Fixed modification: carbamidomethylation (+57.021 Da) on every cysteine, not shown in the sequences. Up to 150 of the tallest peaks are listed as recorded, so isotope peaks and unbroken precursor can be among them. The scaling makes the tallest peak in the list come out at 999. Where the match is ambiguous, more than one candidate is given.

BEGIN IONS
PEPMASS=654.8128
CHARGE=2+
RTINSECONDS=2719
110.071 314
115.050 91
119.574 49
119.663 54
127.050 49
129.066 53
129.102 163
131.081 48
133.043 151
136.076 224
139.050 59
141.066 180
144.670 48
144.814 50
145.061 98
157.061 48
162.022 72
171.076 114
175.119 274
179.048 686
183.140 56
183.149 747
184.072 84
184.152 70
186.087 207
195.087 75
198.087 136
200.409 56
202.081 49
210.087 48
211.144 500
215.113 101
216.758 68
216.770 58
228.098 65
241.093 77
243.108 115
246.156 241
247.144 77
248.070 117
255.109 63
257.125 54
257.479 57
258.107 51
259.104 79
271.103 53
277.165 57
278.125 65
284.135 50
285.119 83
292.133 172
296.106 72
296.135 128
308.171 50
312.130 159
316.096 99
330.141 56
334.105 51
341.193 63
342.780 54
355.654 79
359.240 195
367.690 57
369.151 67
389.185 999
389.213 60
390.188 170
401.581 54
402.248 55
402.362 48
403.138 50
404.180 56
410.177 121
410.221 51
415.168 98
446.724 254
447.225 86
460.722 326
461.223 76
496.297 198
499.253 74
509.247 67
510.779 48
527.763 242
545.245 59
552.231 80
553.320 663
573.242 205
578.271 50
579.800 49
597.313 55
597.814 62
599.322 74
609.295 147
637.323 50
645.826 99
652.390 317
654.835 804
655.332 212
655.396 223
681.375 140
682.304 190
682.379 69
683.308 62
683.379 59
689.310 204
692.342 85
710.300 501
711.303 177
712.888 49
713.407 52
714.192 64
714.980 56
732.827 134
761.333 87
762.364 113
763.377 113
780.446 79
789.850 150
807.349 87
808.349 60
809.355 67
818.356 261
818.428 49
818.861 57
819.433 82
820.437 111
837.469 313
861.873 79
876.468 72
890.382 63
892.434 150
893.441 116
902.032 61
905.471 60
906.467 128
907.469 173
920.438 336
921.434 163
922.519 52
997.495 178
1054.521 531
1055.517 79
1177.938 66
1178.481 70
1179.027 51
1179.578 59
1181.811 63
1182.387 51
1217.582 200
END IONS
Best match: SAHNYHPLPIC (0.99)
Modifications: only the fixed ones; Elemental formula: C58H85N17O16S; Calculated mass: 1307.6081 Da; Intensity explained: 29%; Cleavages seen: 8 of 10; Cleavage: one end was not made by the enzyme; Order taken from the database: S1-H3
Ion assignments: imm H = 110.071 | a2 = 131.081 | imm C(cam) = 133.043 | imm Y = 136.076 | b2-H2O = 141.066 | y1 = 179.048 | b3-H2O = 278.125 | y2 = 292.133 | b3 = 296.135 | b6++ = 355.654 | y3 = 389.185 | y3 13C = 390.188 | b7++ = 404.180 | b4 = 410.177 | b8++ = 460.722 | b8++ 13C = 461.223 | b9++ = 509.247 | a5 = 545.245 | internal HNYH = 552.231 | b5 = 573.242 | y5 = 599.322 | a6 = 682.304 | a6 13C = 683.308 | b6 = 710.300 | b6 13C = 711.303 | b7 = 807.349 | b7 13C = 808.349 | b8 = 920.438 | b8 13C = 921.434

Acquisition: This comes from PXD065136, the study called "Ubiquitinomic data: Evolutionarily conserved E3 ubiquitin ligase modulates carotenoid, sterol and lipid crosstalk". Sample source (organism): Phaffia rhodozyma. Recorded for this sample: strain: CBS 6938; genotype: wild type; material: cells; time: 12 h culture; extract: K-ε-GG ubiquitin remnant peptide enrichment. The digest was prepared with trypsin. Mass spectrometer: Q Exactive HF-X. Fragmentation method: HCD.